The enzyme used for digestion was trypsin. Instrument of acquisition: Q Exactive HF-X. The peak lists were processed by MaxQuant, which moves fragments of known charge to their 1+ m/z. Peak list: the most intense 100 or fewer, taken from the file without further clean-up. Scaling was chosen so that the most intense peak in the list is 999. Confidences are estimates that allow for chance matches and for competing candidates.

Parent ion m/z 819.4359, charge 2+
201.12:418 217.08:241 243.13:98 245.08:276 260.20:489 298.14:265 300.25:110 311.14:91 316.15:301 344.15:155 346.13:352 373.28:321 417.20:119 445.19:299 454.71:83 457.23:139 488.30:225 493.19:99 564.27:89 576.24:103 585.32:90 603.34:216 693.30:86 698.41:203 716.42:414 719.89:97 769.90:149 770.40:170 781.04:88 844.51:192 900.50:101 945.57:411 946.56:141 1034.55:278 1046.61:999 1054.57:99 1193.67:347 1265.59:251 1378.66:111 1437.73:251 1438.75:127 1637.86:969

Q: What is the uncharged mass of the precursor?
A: Applying (m/z − 1.00728) × 2 yields 1636.857 Da.

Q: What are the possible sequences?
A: VTDEFTTKIDDLLK, 99%

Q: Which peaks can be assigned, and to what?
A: y2 at 260.20 | y3 at 373.28 | y4 at 488.30 | y5 at 603.34 | y6 at 716.42 | y7 at 844.51 | y8 at 945.57 | y9 at 1046.61 | y10 at 1193.67 | y12 at 1437.73 | y13^2 at 769.90 | b2 at 201.12 | b3 at 316.15 | b4 at 445.19 | b6 at 693.30 | b11 at 1265.59 | b12 at 1378.66 | y5-H2O at 585.32 | y6-H2O at 698.41 | b3-H2O at 298.14 | a4 at 417.20 | prec at 1637.86 | int. TD at 217.08 | int. DE at 245.08 | int. IDD at 344.15 | int. TDE at 346.13 | int. IDDL at 457.23 | int. TDEF at 493.19

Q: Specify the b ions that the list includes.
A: b2, b3, b4, b6, b11 and b12.